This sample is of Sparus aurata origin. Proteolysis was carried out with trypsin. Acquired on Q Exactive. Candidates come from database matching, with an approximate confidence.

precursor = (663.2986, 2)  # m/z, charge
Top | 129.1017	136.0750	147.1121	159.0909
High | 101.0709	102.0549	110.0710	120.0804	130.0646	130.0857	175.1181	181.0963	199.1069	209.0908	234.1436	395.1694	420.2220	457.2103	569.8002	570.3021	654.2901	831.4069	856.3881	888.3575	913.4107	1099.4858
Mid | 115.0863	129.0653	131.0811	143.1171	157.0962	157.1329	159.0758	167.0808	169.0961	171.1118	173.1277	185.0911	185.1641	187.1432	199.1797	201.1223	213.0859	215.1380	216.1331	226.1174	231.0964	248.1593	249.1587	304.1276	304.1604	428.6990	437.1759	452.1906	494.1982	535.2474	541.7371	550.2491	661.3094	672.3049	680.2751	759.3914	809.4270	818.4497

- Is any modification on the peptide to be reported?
  Negative.

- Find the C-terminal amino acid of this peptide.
  K (lysine).

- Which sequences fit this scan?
  EPWGPSHDWSK
Match confidence: 99%

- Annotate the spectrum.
  y1 = 147.11, y2 = 234.14, y3 = 420.22, y4 = 535.25, y5 = 672.30, y7 = 856.39, y7^2+ = 428.70, y8 = 913.41, y8^2+ = 457.21, y9 = 1099.49, y9^2+ = 550.25, b6 = 654.29, y1-18 = 129.10, y1-17 = 130.09, y2-18 = 216.13, y9-17^2+ = 541.74, b2-18 = 209.09, b3-18 = 395.17, b4-18 = 452.19, b8-18 = 888.36, a1 = 102.05, a2 = 199.11, int. PS-28 = 157.10, int. PS-18 = 167.08, int. PS = 185.09, int. PSHD = 437.18, H immonium = 110.07, W immonium = 159.09

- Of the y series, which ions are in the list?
  y1, y2, y3, y4, y5, y7, y8 and y9.

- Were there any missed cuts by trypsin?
  No missed sites.